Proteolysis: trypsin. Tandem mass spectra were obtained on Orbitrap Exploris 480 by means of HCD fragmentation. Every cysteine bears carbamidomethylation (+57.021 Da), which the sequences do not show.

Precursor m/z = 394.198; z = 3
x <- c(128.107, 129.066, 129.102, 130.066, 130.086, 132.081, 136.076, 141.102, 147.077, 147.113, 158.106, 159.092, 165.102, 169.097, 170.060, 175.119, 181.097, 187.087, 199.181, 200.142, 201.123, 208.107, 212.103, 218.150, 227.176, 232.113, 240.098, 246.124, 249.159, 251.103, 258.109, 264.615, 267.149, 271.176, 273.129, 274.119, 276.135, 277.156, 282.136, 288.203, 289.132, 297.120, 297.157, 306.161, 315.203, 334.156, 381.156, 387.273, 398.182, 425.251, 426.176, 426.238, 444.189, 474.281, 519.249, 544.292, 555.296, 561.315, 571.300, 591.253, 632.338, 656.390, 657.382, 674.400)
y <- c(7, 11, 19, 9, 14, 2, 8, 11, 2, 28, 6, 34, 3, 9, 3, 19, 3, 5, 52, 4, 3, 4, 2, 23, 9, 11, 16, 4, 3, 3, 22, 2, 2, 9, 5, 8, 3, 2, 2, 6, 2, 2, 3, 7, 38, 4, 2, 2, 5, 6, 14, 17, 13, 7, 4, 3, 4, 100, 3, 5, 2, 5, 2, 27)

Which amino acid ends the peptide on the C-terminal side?
That is lysine (K).

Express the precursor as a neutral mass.
Evaluating 3 × (m/z − 1.00728) gives 1179.572 Da.

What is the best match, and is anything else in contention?
EQWFFQPAK [high]

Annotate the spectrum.
129.102 → y1-18
130.086 → y1-17
147.113 → y1
158.106 → y3^2+
159.092 → W immonium
200.142 → y2-18
201.123 → y2-17
218.150 → y2
240.098 → b2-18
258.109 → b2
297.157 → internal-QPA
315.203 → y3
425.251 → y4-18
426.176 → b3-18
426.238 → y4-17
444.189 → b3
591.253 → b4

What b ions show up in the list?
b2, b3 and b4.